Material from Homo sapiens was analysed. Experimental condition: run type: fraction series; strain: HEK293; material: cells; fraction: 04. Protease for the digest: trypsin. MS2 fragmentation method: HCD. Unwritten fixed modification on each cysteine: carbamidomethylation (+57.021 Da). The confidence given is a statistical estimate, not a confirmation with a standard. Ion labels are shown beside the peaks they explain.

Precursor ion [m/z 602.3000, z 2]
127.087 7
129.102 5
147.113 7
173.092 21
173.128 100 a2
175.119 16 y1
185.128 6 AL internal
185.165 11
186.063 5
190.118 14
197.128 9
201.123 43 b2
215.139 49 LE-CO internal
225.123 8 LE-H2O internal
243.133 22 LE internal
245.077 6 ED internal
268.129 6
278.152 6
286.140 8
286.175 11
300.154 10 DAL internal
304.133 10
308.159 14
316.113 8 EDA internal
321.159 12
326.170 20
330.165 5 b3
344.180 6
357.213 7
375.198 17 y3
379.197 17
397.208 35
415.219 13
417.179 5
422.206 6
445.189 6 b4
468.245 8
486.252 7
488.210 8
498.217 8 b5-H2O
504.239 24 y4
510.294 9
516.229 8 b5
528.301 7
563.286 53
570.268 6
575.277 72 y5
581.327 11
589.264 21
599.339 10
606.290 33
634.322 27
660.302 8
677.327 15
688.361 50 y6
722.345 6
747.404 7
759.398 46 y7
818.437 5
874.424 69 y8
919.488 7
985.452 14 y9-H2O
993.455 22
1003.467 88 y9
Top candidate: SLEDALAEAQ[Deamidated]R
Confidence: firm
PTMs: deamidation on Q10
Chemical formula: C49H82N14O21
Theoretical neutral mass: 1202.5779 Da
Mass error: +6.3 ppm
Matched intensity: 56%
Bond coverage: 8 of 10
From protein: Structural maintenance of chromosomes protein 2 (SMC2, O95347)
Location: 298-308
Organism: Homo sapiens
Neutral mass: 1202.585 Da
Order not fixed by the main ion series: S1-L2, A9-Q10